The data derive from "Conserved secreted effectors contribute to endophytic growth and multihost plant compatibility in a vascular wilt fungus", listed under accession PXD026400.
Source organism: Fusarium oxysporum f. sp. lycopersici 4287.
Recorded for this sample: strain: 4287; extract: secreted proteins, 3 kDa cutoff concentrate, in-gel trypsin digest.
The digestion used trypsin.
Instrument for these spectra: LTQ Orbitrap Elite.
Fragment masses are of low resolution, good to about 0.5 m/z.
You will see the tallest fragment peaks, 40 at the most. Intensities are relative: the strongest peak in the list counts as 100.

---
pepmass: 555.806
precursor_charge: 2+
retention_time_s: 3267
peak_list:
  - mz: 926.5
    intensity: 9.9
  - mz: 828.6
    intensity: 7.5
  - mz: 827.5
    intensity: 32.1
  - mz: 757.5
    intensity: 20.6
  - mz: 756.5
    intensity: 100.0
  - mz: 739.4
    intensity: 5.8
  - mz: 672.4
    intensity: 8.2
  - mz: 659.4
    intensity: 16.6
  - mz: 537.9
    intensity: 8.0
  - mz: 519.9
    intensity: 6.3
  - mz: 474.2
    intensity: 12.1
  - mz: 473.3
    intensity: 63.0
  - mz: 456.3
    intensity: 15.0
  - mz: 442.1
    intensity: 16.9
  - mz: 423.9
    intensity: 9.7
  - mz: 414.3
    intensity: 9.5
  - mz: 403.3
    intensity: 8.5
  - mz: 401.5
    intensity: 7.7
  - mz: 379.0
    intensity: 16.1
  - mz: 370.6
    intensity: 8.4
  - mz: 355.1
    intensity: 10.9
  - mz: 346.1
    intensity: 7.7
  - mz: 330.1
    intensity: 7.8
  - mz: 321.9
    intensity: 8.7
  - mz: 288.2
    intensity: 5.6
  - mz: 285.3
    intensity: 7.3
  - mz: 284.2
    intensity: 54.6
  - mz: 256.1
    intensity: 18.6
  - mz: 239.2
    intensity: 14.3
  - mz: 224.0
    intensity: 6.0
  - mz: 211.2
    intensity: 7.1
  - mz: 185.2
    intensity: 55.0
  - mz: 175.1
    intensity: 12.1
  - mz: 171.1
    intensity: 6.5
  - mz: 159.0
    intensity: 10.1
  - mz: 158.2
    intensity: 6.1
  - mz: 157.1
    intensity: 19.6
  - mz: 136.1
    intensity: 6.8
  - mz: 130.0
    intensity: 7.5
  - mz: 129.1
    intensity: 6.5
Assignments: 157.1 a2+ or y1-H2O+ | 159.0 imm(W) | 175.1 y1+ | 185.2 b2+ | 256.1 a3+ | 284.2 b3+ | 330.1 y5++ | 355.1 b4+ | 379.0 y6++ | 414.3 y7++ | 456.3 y4-NH3+ | 473.3 y4+ | 474.2 y4+ isotope | 659.4 y5+ | 739.4 y6-NH3+ | 756.5 y6+ | 757.5 y6+ isotope | 827.5 y7+ | 828.6 y7+ isotope | 926.5 y8+
Proposed peptides:
1. LAVAPWPSNR: near certain, 99%
Mods: none
Elemental formula: C51H79N15O13
Calculated mass: 1109.5982 Da
Share of listed intensity explained: 75%
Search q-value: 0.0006
Source protein: Uncharacterized protein (FOXG_10454, A0A0J9VGT1)
Position in protein: 239-248